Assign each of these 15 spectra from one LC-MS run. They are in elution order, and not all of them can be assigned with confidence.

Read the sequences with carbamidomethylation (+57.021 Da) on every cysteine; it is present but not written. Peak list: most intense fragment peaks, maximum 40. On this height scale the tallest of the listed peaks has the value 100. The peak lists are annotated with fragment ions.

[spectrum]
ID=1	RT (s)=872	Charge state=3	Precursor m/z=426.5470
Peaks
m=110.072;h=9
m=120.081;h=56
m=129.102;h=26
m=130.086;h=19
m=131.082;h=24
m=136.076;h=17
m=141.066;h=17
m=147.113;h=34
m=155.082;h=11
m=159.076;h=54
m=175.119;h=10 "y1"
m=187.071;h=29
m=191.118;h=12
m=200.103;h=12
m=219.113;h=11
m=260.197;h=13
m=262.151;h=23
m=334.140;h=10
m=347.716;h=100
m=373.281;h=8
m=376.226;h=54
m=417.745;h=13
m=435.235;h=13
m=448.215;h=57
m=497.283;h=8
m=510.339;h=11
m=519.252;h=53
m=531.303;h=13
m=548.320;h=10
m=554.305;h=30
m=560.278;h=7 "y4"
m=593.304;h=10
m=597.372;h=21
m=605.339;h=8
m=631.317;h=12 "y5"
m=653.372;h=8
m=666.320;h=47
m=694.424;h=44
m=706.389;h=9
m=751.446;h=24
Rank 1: VSMSK(gg)AEQQR
P(correct): 75%
Measured neutral mass: 1276.619 Da
Likely interfering peptide: TGPSHILK, charge 2, m/z 426.75; its peaks: y1 at 147.113 | b2 at 159.076 | y2 at 260.197 | y3 at 373.281 | y4 at 510.339 | b6 at 593.304 | y5 at 597.372 | y6 at 694.424 | b7 at 706.389 | y7 at 751.446

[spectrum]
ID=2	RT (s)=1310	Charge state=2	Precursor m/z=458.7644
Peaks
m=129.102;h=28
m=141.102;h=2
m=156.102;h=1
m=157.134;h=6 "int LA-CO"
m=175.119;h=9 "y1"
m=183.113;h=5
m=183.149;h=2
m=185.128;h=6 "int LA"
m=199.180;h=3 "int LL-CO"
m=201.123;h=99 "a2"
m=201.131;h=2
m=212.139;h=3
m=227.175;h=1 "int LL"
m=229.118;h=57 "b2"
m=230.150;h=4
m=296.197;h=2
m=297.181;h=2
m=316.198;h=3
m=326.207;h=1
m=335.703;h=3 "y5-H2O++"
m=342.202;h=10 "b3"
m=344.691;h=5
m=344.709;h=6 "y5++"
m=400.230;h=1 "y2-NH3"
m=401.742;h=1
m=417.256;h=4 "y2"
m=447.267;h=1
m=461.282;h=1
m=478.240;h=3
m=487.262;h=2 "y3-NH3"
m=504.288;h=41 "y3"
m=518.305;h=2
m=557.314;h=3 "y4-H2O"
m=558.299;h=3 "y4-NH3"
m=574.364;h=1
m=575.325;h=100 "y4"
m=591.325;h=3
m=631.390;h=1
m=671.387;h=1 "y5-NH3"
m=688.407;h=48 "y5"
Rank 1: DLLASK(gg)R
P(correct): 99%
Bond coverage: 5 of 6; Taxon: Phaffia rhodozyma; Measured neutral mass: 915.514 Da

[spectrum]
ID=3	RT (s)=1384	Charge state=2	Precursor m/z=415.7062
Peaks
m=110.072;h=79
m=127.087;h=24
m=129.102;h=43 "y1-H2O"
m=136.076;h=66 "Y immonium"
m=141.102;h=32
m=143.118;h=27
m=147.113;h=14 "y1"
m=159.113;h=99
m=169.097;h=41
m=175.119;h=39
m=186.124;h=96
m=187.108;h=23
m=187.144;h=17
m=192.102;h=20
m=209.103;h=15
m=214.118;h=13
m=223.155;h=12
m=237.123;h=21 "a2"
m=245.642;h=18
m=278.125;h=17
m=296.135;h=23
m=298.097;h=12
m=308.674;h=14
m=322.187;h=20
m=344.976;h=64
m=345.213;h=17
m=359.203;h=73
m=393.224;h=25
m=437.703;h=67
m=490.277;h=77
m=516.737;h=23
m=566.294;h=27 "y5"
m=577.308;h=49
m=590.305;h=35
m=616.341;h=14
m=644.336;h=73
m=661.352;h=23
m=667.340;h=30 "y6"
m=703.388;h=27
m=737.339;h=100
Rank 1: YTANSFK
P(correct): 90%
Bond coverage: 3 of 6; Taxon: Phaffia rhodozyma; Measured neutral mass: 829.398 Da
Likely interfering peptide: NVSAHCSPAFR, charge 3, m/z 415.86; its peaks: y1 at 175.119 | b2 at 214.118 | y2 at 322.187 | y3 at 393.224 | y4 at 490.277 | y5 at 577.308 | y6 at 737.339

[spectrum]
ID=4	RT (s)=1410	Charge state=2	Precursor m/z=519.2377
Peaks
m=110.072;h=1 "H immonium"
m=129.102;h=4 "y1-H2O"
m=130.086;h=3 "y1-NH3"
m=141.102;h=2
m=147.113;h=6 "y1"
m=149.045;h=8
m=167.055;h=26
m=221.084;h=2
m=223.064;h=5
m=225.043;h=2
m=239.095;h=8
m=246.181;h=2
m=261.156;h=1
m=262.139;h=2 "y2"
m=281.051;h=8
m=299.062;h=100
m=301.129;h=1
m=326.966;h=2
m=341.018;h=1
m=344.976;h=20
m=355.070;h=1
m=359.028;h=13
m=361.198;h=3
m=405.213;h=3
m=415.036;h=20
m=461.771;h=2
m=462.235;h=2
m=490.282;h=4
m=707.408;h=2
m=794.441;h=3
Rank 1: NFHYVDDK
P(correct): 90%
Bond coverage: 2 of 7; Taxon: Phaffia rhodozyma; Measured neutral mass: 1036.461 Da

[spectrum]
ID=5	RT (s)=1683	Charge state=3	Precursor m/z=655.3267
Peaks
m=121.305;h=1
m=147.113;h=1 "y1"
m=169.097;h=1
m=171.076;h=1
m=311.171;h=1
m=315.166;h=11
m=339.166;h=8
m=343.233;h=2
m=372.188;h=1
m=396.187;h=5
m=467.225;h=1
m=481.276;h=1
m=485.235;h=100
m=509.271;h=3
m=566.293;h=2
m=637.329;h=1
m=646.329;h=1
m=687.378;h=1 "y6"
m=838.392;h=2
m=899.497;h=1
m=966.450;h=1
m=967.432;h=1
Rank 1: SSPTHSHFLPDAPSGK(gg)GK
P(correct): 50%
Alternatives: SSPTHSHFLPDAPSGKGK(gg), 10%
The fragments leave the site open.
Measured neutral mass: 1962.958 Da

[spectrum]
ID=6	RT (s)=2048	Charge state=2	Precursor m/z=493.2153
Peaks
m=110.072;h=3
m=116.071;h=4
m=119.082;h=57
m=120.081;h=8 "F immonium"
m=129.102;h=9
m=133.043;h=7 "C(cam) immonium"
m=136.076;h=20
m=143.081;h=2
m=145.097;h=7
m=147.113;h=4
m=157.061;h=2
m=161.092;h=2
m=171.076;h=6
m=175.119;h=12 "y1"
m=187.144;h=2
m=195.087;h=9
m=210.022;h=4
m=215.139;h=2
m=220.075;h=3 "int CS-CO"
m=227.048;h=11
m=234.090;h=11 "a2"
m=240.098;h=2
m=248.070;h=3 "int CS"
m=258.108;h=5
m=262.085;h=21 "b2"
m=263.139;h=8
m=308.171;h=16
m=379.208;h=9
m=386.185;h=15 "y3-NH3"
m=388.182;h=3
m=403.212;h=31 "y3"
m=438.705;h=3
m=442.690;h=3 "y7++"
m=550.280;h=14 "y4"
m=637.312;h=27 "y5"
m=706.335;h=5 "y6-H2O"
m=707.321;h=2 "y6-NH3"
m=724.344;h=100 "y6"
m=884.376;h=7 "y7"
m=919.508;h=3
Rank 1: TCSSFPMR
P(correct): 99%
Bond coverage: 6 of 7; Taxon: Phaffia rhodozyma; Measured neutral mass: 984.416 Da

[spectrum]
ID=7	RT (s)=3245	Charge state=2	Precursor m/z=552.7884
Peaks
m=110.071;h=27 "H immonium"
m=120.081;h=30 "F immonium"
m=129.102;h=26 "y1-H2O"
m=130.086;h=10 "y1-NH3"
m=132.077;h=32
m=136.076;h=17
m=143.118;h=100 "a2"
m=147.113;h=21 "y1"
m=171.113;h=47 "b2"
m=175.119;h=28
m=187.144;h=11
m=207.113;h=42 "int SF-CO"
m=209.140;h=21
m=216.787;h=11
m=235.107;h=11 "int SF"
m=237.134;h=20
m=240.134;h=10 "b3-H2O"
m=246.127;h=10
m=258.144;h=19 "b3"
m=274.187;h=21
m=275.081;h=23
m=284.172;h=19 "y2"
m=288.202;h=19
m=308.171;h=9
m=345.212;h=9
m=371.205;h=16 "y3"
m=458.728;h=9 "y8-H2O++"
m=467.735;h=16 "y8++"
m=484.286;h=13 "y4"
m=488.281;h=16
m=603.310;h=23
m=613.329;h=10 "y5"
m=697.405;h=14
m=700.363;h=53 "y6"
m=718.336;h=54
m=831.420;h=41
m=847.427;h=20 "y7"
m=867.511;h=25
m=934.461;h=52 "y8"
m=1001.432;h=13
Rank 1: GLSFSELSHK
P(correct): 99%
Bond coverage: 8 of 9; Taxon: Phaffia rhodozyma; Measured neutral mass: 1103.562 Da

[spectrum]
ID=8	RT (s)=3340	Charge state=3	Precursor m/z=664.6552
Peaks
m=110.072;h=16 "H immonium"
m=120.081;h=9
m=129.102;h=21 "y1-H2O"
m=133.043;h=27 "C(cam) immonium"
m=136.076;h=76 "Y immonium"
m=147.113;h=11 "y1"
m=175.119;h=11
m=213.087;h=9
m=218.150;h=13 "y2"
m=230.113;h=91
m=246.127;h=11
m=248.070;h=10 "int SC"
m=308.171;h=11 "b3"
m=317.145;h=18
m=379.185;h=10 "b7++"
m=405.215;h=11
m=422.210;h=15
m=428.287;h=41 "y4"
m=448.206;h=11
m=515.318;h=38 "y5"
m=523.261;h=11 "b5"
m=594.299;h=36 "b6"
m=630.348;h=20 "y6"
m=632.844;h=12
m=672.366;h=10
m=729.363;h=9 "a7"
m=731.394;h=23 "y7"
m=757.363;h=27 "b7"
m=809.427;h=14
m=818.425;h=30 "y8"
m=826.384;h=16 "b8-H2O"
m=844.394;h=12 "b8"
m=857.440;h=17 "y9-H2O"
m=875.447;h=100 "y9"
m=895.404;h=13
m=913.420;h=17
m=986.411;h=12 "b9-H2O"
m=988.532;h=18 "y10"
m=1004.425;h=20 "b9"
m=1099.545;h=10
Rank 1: GIHNTAYSCLGSTDSPLAK
P(correct): 99%
Bond coverage: 14 of 18; Taxon: Phaffia rhodozyma; Measured neutral mass: 1990.944 Da

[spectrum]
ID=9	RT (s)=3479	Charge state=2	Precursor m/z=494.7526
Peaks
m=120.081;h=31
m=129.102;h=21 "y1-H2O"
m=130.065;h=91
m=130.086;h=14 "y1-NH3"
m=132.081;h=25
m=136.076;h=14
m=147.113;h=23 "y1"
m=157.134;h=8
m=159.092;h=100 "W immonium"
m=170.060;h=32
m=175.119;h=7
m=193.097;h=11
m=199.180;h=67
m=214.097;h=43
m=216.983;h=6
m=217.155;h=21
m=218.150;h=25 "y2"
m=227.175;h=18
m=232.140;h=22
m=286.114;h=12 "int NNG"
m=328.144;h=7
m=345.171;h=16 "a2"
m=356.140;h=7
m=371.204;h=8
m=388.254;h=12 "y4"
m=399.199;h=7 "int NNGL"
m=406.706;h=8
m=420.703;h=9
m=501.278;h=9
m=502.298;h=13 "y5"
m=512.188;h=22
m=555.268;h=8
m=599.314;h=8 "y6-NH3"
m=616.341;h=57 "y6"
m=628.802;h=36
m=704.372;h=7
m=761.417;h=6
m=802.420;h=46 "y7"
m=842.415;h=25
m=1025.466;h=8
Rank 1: WWNNGLAK
P(correct): 99%
Bond coverage: 6 of 7; Taxon: Phaffia rhodozyma; Measured neutral mass: 987.491 Da

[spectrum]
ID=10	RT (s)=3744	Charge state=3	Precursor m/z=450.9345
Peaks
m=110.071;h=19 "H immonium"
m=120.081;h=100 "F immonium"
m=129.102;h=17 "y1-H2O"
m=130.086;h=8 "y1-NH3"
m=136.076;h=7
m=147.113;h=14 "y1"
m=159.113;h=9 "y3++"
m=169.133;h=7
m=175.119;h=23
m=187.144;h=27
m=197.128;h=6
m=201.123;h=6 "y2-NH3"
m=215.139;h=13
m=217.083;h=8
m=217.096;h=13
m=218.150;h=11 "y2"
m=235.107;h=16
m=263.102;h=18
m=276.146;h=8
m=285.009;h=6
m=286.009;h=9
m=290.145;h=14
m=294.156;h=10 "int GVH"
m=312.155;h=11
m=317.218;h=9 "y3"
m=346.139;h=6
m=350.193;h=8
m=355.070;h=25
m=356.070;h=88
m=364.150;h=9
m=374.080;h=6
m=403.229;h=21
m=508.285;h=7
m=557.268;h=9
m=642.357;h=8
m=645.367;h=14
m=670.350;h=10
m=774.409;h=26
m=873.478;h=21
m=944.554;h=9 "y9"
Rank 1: LGVHPVANFVVAK
P(correct): 90%
Bond coverage: 4 of 12; Taxon: Phaffia rhodozyma; Measured neutral mass: 1349.782 Da

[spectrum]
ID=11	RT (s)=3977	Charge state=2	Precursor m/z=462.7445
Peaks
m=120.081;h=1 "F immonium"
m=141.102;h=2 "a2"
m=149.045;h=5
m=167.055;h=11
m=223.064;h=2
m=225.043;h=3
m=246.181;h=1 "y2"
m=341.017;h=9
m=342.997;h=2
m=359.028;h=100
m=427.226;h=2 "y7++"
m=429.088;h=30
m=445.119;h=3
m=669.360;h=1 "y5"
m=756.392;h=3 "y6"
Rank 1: APSFFEVK
P(correct): 90%
Bond coverage: 4 of 7; Taxon: Phaffia rhodozyma; Measured neutral mass: 923.474 Da

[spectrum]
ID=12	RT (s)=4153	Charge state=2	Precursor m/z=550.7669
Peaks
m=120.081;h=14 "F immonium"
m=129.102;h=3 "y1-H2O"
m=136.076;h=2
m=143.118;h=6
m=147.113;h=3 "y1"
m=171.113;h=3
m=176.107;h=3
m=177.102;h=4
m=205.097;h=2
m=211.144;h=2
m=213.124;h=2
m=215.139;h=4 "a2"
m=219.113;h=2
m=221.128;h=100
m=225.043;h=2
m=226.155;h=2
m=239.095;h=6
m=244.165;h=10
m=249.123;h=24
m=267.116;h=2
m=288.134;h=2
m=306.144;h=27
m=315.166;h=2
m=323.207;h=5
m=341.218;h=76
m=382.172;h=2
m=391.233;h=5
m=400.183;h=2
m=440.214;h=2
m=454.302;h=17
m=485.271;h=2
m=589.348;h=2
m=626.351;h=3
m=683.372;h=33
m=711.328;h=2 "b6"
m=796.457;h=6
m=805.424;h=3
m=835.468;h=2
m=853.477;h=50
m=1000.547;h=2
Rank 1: ELFSFSENK
P(correct): 90%
Bond coverage: 2 of 8; Taxon: Phaffia rhodozyma; Measured neutral mass: 1099.519 Da
Likely interfering peptide: TFGIGGDLPPK, charge 2, m/z 551.30; its peaks: y2 at 244.165 | b2 at 249.123 | b3 at 306.144 | y3 at 341.218 | y4 at 454.302 | y6 at 626.351 | y7 at 683.372 | y8 at 796.457 | y9 at 853.477 | y10 at 1000.547

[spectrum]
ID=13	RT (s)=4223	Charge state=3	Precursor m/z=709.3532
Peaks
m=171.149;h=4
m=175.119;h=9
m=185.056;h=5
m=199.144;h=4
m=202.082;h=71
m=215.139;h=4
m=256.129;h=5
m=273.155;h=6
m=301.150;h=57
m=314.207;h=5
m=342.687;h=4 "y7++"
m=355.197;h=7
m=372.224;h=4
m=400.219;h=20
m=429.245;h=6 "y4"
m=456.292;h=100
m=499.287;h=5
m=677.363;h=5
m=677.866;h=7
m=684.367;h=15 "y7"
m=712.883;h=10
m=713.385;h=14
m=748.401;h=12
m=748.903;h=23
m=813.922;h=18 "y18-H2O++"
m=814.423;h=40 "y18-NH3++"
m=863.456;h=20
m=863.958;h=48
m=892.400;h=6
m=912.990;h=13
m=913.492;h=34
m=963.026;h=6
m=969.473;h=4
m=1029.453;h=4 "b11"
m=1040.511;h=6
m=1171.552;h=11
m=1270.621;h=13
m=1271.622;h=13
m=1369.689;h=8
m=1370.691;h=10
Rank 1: THGWAASGFGGVNSIPSAPANK
P(correct): 60%
Measured neutral mass: 2125.038 Da
Likely interfering peptide: SNVVVMAATNRPNSIDPALR, charge 3, m/z 709.04; its peaks: y1 at 175.119 | b2 at 202.082 | b3 at 301.150 | b4 at 400.219 | y4 at 456.292 | b5 at 499.287

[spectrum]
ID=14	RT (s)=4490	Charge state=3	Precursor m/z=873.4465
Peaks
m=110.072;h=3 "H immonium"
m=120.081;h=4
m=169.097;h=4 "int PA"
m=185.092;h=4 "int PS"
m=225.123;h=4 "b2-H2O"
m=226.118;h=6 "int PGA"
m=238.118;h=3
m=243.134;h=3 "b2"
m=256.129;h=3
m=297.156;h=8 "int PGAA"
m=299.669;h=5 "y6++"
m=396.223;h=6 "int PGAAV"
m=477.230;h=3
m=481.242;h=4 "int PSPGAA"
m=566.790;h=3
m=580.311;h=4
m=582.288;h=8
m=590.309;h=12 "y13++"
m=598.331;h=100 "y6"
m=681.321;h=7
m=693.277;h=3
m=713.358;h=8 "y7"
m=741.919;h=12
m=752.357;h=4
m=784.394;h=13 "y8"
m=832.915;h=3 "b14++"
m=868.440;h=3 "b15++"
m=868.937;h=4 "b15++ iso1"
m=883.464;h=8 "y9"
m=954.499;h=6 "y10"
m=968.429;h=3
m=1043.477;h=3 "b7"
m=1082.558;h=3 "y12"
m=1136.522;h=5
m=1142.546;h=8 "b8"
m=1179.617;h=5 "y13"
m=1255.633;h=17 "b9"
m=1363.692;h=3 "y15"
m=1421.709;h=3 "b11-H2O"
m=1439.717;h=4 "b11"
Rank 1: (ac)-SLEEK(gg)HYVLPSPGAAVADPPAASR
P(correct): 90%
Bond coverage: 11 of 23; Taxon: Phaffia rhodozyma; Measured neutral mass: 2617.318 Da

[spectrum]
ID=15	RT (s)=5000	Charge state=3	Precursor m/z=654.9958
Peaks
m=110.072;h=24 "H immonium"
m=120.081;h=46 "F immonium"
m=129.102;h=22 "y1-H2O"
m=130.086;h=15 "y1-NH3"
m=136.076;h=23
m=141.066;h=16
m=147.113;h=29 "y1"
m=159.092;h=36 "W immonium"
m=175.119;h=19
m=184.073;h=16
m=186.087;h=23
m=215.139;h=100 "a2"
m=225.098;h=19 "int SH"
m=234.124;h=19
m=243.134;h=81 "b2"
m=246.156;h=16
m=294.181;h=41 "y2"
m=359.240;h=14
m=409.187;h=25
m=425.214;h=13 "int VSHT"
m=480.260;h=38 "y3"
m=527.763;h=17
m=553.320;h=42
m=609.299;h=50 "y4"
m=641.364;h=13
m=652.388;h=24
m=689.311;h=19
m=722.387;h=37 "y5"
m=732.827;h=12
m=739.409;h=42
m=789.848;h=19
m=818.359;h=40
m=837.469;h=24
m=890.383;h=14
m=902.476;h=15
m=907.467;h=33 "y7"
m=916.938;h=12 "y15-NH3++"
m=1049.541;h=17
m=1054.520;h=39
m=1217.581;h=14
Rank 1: IEVSHTFNQGQIEWFK
P(correct): 90%
Bond coverage: 7 of 15; Taxon: Phaffia rhodozyma; Measured neutral mass: 1961.966 Da
Likely interfering peptide: GGAGSGGGSCYGCGQVGHLAR, charge 3, m/z 655.62; its peaks: y1 at 175.119 | b3 at 186.087 | y2 at 246.156 | y3 at 359.240 | y5 at 553.320 | y6 at 652.388 | y8 at 837.469 | y10 at 1054.520 | y11 at 1217.581

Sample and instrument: The sample was sourced from Phaffia rhodozyma. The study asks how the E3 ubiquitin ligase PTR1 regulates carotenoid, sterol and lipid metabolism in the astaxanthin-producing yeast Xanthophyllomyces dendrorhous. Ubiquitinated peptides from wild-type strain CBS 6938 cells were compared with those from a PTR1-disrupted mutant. Sample details: strain: CBS 6938; material: cells; time: 12 h culture; extract: K-ε-GG ubiquitin remnant peptide enrichment. Proteins were proteolysed with trypsin. Recorded with HCD fragmentation (instrument: Q Exactive HF-X).